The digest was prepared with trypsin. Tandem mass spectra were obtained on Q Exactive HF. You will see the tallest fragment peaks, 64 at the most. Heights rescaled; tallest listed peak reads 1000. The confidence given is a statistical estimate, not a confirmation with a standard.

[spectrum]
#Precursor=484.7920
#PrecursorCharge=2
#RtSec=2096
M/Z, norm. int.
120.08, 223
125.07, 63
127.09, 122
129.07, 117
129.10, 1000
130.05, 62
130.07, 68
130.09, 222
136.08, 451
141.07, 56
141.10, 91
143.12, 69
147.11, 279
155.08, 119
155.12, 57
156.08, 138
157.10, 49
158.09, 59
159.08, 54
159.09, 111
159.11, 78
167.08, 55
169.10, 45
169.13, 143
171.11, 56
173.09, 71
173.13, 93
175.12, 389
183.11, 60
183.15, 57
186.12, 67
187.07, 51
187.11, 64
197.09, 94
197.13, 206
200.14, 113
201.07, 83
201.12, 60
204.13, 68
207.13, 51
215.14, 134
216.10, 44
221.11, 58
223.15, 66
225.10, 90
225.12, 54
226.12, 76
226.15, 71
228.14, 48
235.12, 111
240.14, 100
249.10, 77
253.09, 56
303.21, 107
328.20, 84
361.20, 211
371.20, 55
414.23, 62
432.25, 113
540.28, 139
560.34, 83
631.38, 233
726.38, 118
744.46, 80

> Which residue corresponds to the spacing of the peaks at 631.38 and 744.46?
The distance between the peaks is 113.08, which fits the residue mass of leucine or isoleucine (L/I), 113.08.

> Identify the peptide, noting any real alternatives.
(-17.03)-QIIAKEGVK
Certainty: 98%

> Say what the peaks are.
129.10 y1-H2O, 147.11 y1, 631.38 y6, 130.09 y1-NH3, 197.13 a2, 432.25 y4, 303.21 y3, 560.34 y5, 744.46 y7, 414.23 y4-H2O, 225.12 b2

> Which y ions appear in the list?
y1, y3, y4, y5, y6 and y7.